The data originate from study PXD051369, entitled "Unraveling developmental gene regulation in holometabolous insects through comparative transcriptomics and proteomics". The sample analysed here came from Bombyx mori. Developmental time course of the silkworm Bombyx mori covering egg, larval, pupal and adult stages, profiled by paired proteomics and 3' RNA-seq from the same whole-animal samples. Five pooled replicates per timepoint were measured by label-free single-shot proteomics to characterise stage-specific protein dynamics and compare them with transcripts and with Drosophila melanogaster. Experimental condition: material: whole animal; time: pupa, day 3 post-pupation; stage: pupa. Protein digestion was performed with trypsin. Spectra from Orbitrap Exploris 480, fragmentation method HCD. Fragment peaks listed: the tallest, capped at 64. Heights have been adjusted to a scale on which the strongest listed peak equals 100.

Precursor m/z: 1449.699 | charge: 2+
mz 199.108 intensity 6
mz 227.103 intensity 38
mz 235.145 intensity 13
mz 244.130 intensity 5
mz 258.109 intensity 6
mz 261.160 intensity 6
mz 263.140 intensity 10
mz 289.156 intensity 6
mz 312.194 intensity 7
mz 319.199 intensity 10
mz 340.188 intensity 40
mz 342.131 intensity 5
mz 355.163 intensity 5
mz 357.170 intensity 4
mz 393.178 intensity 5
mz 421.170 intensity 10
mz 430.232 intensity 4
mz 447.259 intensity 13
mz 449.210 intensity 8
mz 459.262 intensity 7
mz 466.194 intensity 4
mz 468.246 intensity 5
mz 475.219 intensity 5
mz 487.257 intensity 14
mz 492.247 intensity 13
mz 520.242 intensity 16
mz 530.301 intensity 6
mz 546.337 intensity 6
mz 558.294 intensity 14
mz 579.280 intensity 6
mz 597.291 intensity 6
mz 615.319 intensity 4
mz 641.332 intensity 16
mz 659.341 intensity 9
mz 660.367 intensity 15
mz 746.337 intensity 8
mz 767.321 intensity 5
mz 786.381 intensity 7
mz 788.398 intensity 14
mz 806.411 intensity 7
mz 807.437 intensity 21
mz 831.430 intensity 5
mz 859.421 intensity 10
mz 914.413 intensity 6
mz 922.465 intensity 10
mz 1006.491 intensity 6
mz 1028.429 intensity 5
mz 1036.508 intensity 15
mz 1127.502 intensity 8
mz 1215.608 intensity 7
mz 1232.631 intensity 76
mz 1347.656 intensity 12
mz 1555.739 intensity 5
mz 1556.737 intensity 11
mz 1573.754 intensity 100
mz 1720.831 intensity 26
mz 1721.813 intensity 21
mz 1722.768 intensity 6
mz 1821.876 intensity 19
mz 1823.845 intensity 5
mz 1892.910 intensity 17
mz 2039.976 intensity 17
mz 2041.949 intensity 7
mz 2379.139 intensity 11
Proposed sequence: YVEGAPEIFATFPEDPVNDFNVQTAK (99%)
Theoretical neutral mass: 2897.3760 Da
Explained intensity: 76%
Bond coverage: 16 of 25
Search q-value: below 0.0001
Source protein: Ubiquitin carboxyl-terminal hydrolase (A0A8R2AHL9)
Order taken from the database: Y1-V2, E3-A5, P6-E7, P13-E14, P16-V17, N21-V22, T24-K26
Fragment assignments: [(319.20, "y3"), (447.26, "y4"), (660.37, "y6"), (807.44, "y7"), (922.47, "y8"), (1036.51, "y9"), (1232.63, "y11"), (1347.66, "y12"), (1573.75, "y14"), (1720.83, "y15"), (1821.88, "y16"), (1892.91, "y17"), (2039.98, "y18"), (2379.14, "y21"), (263.14, "b2"), (520.24, "b5"), (746.34, "b7"), (859.42, "b8"), (1006.49, "b9"), (430.23, "y4-NH3"), (1215.61, "y11-NH3"), (1555.74, "y14-H2O"), (1556.74, "y14-NH3"), (235.15, "a2"), (492.25, "a5"), (831.43, "a8"), (199.11, "internal PE-CO"), (227.10, "internal PE"), (258.11, "internal EGA"), (261.16, "internal IF"), (340.19, "internal PEI"), (342.13, "internal PED"), (355.16, "internal EGAP"), (475.22, "internal TFPE"), (487.26, "internal PEIF"), (558.29, "internal PEIFA"), (659.34, "internal PEIFAT")]